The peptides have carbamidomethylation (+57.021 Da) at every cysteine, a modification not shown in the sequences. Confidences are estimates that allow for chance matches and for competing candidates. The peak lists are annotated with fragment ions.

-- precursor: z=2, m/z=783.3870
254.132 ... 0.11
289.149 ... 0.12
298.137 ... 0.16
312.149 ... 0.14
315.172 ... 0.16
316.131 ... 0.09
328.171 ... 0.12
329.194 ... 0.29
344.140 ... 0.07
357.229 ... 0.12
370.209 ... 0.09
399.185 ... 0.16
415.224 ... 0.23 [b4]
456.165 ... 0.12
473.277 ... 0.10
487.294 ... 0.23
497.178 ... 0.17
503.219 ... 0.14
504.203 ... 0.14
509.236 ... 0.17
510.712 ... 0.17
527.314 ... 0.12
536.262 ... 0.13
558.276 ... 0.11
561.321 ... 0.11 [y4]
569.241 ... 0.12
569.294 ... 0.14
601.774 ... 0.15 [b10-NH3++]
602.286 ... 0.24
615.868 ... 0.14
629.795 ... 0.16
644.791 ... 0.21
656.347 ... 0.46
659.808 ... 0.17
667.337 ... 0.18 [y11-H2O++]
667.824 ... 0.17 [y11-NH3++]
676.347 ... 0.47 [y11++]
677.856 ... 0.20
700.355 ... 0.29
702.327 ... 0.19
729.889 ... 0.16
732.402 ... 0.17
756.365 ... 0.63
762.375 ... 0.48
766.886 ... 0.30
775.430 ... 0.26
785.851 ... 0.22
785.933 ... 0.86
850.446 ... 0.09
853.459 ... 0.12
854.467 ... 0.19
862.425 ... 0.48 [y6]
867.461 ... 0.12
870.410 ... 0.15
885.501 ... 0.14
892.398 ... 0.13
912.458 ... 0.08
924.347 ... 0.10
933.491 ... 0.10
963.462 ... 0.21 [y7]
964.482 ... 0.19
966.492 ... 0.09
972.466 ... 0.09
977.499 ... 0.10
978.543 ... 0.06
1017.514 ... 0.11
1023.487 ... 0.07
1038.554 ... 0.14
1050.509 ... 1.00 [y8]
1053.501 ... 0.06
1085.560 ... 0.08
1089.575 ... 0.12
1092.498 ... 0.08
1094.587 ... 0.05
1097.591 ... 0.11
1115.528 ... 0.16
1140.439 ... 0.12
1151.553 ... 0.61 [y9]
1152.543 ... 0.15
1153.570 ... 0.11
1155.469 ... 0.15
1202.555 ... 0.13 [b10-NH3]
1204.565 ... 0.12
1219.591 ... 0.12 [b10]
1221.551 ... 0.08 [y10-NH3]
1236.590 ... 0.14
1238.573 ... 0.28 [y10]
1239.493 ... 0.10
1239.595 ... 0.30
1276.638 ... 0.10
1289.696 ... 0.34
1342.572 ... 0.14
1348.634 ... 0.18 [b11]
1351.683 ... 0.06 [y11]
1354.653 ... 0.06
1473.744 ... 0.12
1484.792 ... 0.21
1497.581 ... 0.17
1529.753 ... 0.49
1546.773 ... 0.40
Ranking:
1. VDLSTSTDWK[hydroxyisobutyryl]EAK: likely
2. VDLSTSTDWKEAK[hydroxyisobutyryl]: unlikely
Localization is not certain.
Species: Mus musculus; Precursor neutral mass: 1564.759 Da

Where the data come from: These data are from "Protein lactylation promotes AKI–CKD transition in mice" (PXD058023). Taxon: Mus musculus. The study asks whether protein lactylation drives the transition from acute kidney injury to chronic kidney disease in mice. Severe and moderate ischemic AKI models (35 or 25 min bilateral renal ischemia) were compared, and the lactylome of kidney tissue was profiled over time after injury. Conditions of this sample: material: kidney. Protein digestion was performed with trypsin. Recorded on timsTOF Pro. Fragments with a clear isotope pattern were recalculated as singly charged ions.